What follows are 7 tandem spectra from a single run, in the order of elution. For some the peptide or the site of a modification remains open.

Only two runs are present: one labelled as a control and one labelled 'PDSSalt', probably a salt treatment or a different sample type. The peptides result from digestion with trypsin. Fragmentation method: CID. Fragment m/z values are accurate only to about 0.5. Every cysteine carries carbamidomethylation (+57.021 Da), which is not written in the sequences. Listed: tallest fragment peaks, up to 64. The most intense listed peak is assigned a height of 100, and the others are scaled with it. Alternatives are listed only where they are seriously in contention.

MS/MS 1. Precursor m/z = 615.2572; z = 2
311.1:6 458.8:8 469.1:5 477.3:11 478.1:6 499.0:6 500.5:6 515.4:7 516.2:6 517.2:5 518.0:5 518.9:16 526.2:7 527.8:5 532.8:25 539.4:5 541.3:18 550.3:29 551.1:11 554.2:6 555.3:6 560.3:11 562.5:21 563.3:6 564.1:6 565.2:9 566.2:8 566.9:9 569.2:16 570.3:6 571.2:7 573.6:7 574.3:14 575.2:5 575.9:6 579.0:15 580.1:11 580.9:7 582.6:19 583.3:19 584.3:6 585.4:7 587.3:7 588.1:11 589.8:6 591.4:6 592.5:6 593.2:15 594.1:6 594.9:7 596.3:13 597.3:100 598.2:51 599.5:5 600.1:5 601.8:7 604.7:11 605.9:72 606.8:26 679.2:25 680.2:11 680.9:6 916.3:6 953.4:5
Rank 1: unidentified

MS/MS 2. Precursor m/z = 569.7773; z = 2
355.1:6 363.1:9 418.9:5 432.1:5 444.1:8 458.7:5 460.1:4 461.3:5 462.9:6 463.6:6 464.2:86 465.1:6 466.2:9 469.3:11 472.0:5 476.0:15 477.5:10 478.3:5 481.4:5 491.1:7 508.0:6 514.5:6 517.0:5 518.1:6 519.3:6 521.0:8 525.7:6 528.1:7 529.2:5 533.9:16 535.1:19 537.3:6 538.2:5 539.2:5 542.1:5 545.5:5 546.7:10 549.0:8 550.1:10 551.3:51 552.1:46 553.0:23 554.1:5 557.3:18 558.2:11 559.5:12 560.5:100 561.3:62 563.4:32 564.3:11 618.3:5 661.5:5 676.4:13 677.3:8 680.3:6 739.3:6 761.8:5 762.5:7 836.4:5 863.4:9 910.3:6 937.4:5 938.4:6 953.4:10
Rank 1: EATCLSLTDK selected as M+1
Match confidence: secure, 99%
Close rivals: none
Modified residues: only the fixed ones | Chemical formula: C46H80N12O19S | Share of listed intensity explained: 26% | Cleavages seen: 5 of 9 | Residues the ladder does not order: E1-A2, S6-L7, T8-K10
Assigned peaks: 363.1 (y(3)), 444.1 (b(4)-H2O), 469.3 (y(8)++), 557.3 (b(5)-H2O), 560.5 (precursor-H2O++), 563.4 (y(5)), 564.3 (y(5) isotope), 676.4 (y(6)), 836.4 (y(7)), 937.4 (y(8))

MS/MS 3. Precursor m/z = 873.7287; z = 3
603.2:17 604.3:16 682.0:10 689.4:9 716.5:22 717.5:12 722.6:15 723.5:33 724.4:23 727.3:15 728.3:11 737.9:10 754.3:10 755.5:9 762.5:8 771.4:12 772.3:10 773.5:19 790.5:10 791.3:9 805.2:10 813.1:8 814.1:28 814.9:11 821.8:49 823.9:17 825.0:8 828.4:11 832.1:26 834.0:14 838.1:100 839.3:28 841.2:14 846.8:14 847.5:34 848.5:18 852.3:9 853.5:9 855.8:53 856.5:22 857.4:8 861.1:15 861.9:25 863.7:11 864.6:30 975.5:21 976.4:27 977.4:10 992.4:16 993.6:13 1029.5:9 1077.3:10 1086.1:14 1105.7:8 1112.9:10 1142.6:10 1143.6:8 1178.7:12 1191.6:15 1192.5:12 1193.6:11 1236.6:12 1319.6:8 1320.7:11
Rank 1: TIQHETVVGEAAASM(ox)TPMDNAADDK selected as M+1
Match confidence: probable, 85%
Close rivals: something else (outside chance, 15%)
Modified residues: oxidation on M15 | Chemical formula: C106H172N30O43S2 | Share of listed intensity explained: 20% | Cleavages seen: 6 of 24 | Residues the ladder does not order: T1-V8, G9-A11, A12-M15, P17-D19, N20-A21, A22-K25
Assigned peaks: 727.3 (y(14)++), 771.4 (b(15)++), 813.1 (b(16)-H2O++), 821.8 (b(16)++), 855.8 (y(17)++), 976.4 (y(9)), 977.4 (y(9) isotope), 993.6 (b(19)++), 1086.1 (b(21)++), 1236.6 (b(12) or b(24)++)

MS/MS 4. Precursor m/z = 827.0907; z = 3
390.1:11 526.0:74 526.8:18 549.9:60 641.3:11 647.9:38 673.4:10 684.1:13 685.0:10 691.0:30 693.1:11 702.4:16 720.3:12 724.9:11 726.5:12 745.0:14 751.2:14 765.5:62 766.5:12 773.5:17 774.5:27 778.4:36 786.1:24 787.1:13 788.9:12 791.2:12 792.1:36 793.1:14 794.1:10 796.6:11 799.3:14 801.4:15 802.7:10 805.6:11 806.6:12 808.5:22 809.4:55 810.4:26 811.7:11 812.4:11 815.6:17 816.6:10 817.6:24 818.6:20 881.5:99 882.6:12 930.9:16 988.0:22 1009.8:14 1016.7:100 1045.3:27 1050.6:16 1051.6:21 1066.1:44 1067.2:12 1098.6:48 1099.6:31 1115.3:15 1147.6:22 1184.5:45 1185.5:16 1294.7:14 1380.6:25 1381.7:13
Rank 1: unknown

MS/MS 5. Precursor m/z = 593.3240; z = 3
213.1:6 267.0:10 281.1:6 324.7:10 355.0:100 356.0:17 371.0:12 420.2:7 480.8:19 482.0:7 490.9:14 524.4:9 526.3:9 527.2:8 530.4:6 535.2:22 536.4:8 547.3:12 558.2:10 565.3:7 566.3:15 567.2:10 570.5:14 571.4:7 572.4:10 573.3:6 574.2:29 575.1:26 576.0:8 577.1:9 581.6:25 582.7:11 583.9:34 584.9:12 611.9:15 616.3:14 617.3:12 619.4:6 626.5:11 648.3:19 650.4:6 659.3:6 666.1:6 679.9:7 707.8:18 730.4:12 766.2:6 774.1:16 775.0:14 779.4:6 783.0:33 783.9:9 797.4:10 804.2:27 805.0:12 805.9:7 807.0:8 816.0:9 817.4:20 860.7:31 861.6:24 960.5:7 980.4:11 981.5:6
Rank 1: VIEALASLYSNPVLCK selected as M+1
Match confidence: secure, 99%
Close rivals: none
Modified residues: only the fixed ones | Chemical formula: C80H133N19O24S | Share of listed intensity explained: 25% | Cleavages seen: 9 of 15 | Residues the ladder does not order: V1-I2, E3-L5, A6-S7, P12-V13, L14-C15
Assigned peaks: 213.1 (b(2)), 420.2 (y(3)), 480.8 (b(9)++), 490.9 (y(8)++), 524.4 (b(10)++), 526.3 (b(5)), 547.3 (y(9)++), 572.4 (b(11)-H2O++), 616.3 (y(5)), 626.5 (y(11)++), 730.4 (y(6)), 783.0 (y(14)++), 797.4 (b(8)), 807.0 (b(15)-H2O++), 816.0 (b(15)++), 817.4 (y(7)), 960.5 (b(9)), 980.4 (y(8)), 981.5 (y(8) isotope)

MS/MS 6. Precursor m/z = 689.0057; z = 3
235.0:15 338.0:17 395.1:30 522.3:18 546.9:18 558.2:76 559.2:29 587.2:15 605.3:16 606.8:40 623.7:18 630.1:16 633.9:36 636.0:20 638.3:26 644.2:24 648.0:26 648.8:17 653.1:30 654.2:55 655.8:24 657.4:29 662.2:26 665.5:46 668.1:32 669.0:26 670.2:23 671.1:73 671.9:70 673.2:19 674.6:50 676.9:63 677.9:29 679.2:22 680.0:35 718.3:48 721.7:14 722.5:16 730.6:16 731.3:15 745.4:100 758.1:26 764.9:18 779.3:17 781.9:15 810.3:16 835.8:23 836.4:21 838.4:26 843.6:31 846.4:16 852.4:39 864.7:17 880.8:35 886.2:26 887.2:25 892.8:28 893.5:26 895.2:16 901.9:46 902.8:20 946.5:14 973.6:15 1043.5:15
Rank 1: DFVN(deam)GAIGAFVSGATVYGYR
Match confidence: probable, 95%
Close rivals: none
Modified residues: deamidation on N4 | Chemical formula: C95H137N23O29 | Share of listed intensity explained: 38% | Cleavages seen: 12 of 19 | Residues the ladder does not order: D1-F2, N4-A6, G8-A9, F10-V11, G13-A14, Y19-R20
Assigned peaks: 235.0 (a(2)), 338.0 (y(2)), 395.1 (y(3)), 546.9 (b(11)++), 558.2 (y(4)), 559.2 (y(4) isotope), 587.2 (b(6)-H2O), 605.3 (b(6)), 654.2 (b(14)++), 657.4 (y(5)), 674.6 (y(13)++), 718.3 (b(7)), 731.3 (y(14)++), 745.4 (b(16)-H2O++), 835.8 (b(17)++), 846.4 (b(9)), 852.4 (y(17)++), 864.7 (b(18)++), 886.2 (y(8)), 901.9 (y(18)++), 973.6 (y(9))

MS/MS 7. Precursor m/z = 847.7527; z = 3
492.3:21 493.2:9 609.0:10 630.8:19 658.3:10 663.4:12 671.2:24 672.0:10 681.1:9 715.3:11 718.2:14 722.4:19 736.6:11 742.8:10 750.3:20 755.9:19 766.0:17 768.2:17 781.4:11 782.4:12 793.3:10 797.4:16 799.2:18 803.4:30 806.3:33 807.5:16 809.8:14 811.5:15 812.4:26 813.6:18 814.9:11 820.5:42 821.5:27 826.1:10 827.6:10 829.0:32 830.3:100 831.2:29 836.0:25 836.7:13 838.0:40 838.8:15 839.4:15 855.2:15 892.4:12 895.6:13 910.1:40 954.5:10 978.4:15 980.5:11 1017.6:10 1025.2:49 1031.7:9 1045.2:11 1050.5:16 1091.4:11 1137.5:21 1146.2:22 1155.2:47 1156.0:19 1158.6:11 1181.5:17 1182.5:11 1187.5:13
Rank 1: KNALDFNDLGATVMDNVTEFLGR selected as M+1
Match confidence: probable, 90%
Close rivals: none
Modified residues: none | Chemical formula: C110H174N30O37S | Share of listed intensity explained: 20% | Cleavages seen: 6 of 22 | Residues the ladder does not order: K1-T12, D15-V17, T18-E19, F20-L21, G22-R23
Assigned peaks: 492.3 (y(4)), 493.2 (y(4) isotope), 630.8 (b(12)++), 722.4 (y(6)), 910.1 (b(17)++), 1025.2 (b(19)++), 1050.5 (y(9)), 1155.2 (b(21)++), 1181.5 (y(10)), 1182.5 (y(10) isotope)